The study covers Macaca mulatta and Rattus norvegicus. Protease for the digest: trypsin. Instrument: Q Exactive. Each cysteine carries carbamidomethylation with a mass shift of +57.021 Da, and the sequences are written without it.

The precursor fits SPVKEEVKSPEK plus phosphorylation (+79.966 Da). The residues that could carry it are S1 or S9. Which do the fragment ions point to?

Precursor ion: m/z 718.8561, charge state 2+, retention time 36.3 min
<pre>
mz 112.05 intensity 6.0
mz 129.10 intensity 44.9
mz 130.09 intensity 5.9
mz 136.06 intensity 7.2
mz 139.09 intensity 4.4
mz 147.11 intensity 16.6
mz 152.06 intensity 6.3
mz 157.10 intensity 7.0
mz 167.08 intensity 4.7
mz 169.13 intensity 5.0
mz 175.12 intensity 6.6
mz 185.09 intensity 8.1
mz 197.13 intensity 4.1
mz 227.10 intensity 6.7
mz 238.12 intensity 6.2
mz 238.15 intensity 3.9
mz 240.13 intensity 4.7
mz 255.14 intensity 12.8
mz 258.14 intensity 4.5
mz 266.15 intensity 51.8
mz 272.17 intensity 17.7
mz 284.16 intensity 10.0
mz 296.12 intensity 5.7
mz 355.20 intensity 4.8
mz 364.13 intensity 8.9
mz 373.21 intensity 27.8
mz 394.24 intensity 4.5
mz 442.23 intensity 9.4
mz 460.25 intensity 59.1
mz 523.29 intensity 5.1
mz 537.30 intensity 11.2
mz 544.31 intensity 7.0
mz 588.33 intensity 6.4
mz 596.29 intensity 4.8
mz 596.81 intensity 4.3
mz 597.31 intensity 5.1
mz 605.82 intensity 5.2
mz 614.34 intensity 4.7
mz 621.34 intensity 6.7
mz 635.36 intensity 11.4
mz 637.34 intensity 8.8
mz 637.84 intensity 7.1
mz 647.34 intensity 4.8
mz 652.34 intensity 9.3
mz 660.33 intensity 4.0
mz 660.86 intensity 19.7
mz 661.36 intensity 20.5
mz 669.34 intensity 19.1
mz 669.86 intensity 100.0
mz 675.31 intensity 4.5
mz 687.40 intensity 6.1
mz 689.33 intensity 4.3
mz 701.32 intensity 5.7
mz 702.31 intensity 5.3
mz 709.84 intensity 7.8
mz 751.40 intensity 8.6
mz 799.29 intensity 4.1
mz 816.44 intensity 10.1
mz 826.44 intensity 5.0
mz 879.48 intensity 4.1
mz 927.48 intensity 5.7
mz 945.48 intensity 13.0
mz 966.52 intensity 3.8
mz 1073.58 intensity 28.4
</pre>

The residue carrying it is S1: S[Phospho]PVKEEVKSPEK. On the basis of y4 at 460.25, y8 at 945.48 and y9 at 1073.58, the site that fits is S1, not S9.

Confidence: 99%
Assignments: 129.10 y1-H2O, 130.09 y1-NH3, 147.11 y1, 157.10 int(SP-CO), 167.08 b2-H3PO4, 169.13 int(PV-CO), 185.09 int(SP), 197.13 int(PV), 227.10 int(PE), 258.14 y2-H2O, 266.15 b3-H3PO4, 355.20 y3-H2O, 364.13 b3, 373.21 y3, 394.24 b4-H3PO4, 442.23 y4-H2O, 460.25 y4, 523.29 b5-H3PO4, 537.30 y9++, 588.33 y5, 596.81 b11-H3PO4++, 597.31 b11-H3PO4++ 13C, 635.36 y11++, 652.34 b6-H3PO4, 669.86 prec-H3PO4++, 687.40 y6, 709.84 prec-H2O++, 751.40 b7-H3PO4, 816.44 y7, 879.48 b8-H3PO4, 927.48 y8-H2O, 945.48 y8, 966.52 b9-H3PO4, 1073.58 y9